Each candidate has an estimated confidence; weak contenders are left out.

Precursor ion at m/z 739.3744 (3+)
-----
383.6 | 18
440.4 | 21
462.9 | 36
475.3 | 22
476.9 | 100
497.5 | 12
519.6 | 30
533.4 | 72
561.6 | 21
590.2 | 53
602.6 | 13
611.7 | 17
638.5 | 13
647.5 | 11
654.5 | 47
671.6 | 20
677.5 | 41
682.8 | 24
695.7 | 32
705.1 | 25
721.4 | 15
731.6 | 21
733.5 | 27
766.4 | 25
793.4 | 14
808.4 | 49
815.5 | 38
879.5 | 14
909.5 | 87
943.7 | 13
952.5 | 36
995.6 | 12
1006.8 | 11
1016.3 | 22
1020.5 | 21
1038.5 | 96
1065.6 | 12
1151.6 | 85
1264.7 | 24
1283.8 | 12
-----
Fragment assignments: none
Best candidate: unassigned

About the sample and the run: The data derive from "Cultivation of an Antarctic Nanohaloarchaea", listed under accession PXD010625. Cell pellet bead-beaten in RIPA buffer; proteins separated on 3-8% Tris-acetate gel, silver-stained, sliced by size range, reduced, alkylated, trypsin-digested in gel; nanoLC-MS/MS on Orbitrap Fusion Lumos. Conditions of this sample: run type: fraction series; organism: Candidatus Nanohaloarchaeum antarcticus with Halorubrum lacusprofundi (enrichment co-culture); material: cells (whole cell protein extract); extract: SDS-PAGE gel slice, in-gel trypsin digest; fraction: gel slice 52-95 kDa. Protease used: trypsin. Instrument used: Orbitrap Fusion Lumos. Fragment masses are of low resolution, good to about 0.5 m/z.